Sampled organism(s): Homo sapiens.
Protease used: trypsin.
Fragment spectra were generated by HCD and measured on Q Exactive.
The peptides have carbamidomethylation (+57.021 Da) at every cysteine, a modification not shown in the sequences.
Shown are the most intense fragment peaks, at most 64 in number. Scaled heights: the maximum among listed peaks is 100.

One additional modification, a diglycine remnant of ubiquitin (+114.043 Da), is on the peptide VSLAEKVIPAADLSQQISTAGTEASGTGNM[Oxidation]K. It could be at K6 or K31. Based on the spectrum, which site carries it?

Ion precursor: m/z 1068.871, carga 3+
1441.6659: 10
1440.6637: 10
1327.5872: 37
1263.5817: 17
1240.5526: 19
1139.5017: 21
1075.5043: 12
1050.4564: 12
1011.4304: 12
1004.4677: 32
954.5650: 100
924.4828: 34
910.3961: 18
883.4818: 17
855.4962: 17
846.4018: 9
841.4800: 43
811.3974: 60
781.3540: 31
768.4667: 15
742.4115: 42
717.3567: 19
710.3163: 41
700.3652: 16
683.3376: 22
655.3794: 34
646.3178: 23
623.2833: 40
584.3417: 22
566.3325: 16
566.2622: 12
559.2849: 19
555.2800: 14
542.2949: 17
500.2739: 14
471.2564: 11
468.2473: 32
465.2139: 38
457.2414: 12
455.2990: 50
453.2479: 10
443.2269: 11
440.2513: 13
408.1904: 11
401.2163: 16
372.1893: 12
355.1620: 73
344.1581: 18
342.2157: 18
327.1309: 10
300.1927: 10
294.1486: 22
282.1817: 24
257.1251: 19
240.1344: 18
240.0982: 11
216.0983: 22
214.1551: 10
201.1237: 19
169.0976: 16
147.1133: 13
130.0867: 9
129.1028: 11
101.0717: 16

Assigned site K6: VSLAEK[GG]VIPAADLSQQISTAGTEASGTGNM[Oxidation]K. What is seen for b6 at 742.4115, b7 at 841.4800 and b8 at 954.5650 fits K6 and does not fit K31.

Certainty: 0.99
Ions assigned:
b8 954.5650
int. PAAD 355.1620
int. K[GG]VI 455.2990
b7 841.4800
b6 742.4115
y7 710.3163
y6 623.2833
y4 465.2139
y14 1327.5872
int. PAADL 468.2473
y11-64 1004.4677
y8 781.3540
b3-18 282.1817
y7-64 646.3178
int. EK[GG]VI 584.3417
y2 294.1486
int. SQ 216.0983
y12 1139.5017
y8-64 717.3567
y13 1240.5526
y6-64 559.2849
int. QQ 257.1251
int. SL 201.1237
y9 910.3961
int. K[GG]V 342.2157
int. SQQ 344.1581
int. PAA 240.1344
int. AEK[GG]V 542.2949
y14-64 1263.5817
b2-18 169.0976
Imm-Q 101.0717
y4-64 401.2163
b5 500.2739
int. PAADLS 555.2800
y1 147.1133
int. LSQQ 457.2414
y12-64 1075.5043
y5 566.2622
y11-18 1050.4564
int. EK[GG] 372.1893
int. AEK[GG] 443.2269
y1-18 129.1028
y3 408.1904
int. EK[GG]V 471.2564
y15 13C 1441.6659
int. EK[GG]V-18 453.2479
y15 1440.6637
b3 300.1927
y1-17 130.0867
y9-64 846.4018